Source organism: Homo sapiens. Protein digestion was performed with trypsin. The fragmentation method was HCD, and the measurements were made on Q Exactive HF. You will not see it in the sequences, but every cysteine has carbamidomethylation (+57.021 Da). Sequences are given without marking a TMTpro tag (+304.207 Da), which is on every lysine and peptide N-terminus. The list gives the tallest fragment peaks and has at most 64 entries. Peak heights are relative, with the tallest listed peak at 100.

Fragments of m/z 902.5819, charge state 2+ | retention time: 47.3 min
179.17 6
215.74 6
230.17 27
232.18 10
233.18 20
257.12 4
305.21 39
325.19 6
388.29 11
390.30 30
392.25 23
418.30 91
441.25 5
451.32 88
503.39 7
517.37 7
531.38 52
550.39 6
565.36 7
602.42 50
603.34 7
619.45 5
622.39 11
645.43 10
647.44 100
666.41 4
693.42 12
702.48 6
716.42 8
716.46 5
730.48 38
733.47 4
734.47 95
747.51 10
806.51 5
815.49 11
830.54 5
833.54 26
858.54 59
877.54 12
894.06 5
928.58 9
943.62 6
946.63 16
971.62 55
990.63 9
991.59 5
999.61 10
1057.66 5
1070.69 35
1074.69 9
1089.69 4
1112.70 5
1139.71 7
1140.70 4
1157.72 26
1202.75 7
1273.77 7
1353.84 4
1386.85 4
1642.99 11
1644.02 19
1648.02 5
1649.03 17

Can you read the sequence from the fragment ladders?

For precursor m/z 902.5819 and charge 2+: neutral mass 1803.149 Da.

For the y series, read from the C-terminus and start from water plus a proton (19.018):
y1 451.32: +432.30 = K(+304.21)
y2 550.39: +99.07 = V
y3 647.44: +97.05 = P
y4 734.47: +87.03 = S
y5 833.54: +99.07 = V
y6 946.63: +113.09 = L/I
y7 1074.69: +128.06 = Q
y8 1202.75: +128.06 = Q
y9 1273.77: +71.02 = A
y10 1386.85: +113.08 = L/I
Delta (MH+ - last y): 417.31 = L/I with the terminal +304.21

b ladder, starting at 1.007 for a proton, read from the N-terminus:
b1 418.30: +417.29 = L/I with the terminal +304.21
b2 531.38: +113.08 = L/I
b3 602.42: +71.04 = A
b4 730.48: +128.06 = Q
b5 858.54: +128.06 = Q
b6 971.62: +113.08 = L/I
b7 1070.69: +99.07 = V
b8 1157.72: +87.03 = S
b10 1353.84: +196.12 = perhaps P + V (order unknown)
Delta (MH+ - H2O - last b): 432.31 = K(+304.21)

With a calculated mass of 1803.148 Da, LLAQQLVSPVK is the matched peptide. The steps do not tell L from I, so the letters chosen there are not shown by the ladders.

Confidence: high
Matched peaks:
mz,ion
257.12,int(QQ)
305.21,whole tag
390.30,a1
418.30,b1
441.25,int(LAQQ)
451.32,y1
503.39,a2
531.38,b2
550.39,y2
602.42,b3
647.44,y3
702.48,a4
716.46,y4-H2O
730.48,b4
734.47,y4
830.54,a5
833.54,y5
858.54,b5
894.06,precursor-NH3^2
943.62,a6
946.63,y6
971.62,b6
1057.66,y7-NH3
1070.69,b7
1074.69,y7
1139.71,b8-H2O
1140.70,b8-NH3
1157.72,b8
1202.75,y8
1273.77,y9
1353.84,b10
1386.85,y10